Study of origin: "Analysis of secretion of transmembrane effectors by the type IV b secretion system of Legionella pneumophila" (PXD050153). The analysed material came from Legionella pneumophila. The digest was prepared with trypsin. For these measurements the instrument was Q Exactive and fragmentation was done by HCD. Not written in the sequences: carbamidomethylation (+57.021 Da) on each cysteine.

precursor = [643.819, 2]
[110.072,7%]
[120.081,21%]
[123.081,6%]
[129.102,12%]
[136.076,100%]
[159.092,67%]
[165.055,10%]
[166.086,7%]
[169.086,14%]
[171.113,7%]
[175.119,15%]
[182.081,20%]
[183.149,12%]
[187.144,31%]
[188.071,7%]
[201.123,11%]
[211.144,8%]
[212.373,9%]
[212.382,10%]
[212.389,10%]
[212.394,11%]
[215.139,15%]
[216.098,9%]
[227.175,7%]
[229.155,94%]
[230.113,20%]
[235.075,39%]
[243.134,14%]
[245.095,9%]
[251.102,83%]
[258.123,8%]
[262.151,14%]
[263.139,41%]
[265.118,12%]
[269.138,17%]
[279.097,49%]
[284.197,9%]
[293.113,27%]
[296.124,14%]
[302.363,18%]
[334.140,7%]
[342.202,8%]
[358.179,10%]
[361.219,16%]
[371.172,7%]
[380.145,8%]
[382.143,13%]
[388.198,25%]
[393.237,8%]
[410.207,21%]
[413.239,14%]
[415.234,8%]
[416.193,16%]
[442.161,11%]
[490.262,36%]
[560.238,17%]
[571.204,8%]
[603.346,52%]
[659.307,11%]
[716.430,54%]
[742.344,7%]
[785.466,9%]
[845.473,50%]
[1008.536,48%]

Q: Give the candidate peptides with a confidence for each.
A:
1) DYYELLEVSR - 99%

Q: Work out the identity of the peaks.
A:
ion	m/z
imm. Y	136.076
y1	175.119
a2	251.102
y2	262.151
b2	279.097
internal LEV	342.202
y3	361.219
b3	442.161
y4	490.262
b4	571.204
y5	603.346
y6	716.430
y7	845.473
y8	1008.536

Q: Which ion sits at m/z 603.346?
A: The ion y5 accounts for m/z 603.346: the last 5 residues (LEVSR), charge 1+.

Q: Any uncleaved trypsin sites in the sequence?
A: No, none.

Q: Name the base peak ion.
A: m/z 136.076 is assigned as imm. Y, that is, the immonium ion of tyrosine.

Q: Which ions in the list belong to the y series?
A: y1, y2, y3, y4, y5, y6, y7 and y8.